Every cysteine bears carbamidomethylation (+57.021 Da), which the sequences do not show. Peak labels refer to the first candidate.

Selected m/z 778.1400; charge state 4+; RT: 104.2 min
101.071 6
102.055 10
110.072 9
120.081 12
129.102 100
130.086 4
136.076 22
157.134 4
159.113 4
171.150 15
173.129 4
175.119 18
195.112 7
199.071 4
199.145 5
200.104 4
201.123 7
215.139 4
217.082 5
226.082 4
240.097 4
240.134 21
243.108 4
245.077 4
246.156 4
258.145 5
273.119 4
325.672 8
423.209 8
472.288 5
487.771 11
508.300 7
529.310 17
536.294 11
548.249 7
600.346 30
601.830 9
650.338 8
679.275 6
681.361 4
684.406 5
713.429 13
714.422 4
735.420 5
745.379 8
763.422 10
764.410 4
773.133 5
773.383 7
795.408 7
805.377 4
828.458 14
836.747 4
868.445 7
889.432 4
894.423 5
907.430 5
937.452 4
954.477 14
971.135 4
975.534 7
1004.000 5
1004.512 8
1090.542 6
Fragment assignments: 120.081 is immonium F, 171.150 is a2, 175.119 is y1, 199.145 is b2, 240.134 is internal VTG-H2O, 258.145 is internal VTG, 273.119 is internal TGN, 487.771 is y9++, 601.830 is y11++, 650.338 is y12-H2O++, 745.379 is y14++, 836.747 is y24+++, 868.445 is y16++, 937.452 is y27+++, 954.477 is y18++, 971.135 is y28+++, 1004.000 is y19++
ID: VVTGNMGSNDKVGDFVATDLDTGRPSTTVR
Match confidence: very likely
Modified residues: none
Molecular formula: C129H213N39O48S
Calculated monoisotopic mass: 3108.5146 Da
Mass error: +5.2 ppm
Share of listed intensity explained: 26%
Backbone bonds with an ion: 10 of 29
Source protein: Desmoglein-1 (DSG1, Q02413)
Residues: 393-422
Order not shown by the fragments: G4-M6, G7-K11, G13-D14, F15-V16, A17-D19, L20-D21, T22-V29

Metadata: The biological source of the sample is Homo sapiens. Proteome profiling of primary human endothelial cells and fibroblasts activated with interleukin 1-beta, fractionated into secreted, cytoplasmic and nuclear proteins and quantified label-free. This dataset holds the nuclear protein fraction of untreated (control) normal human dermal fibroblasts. Sample conditions: material: primary fibroblasts; treatment: untreated control; extract: nuclear protein fraction; method: LC-MS/MS Q Exactive, data-dependent, label-free. Method used for fragmentation: HCD.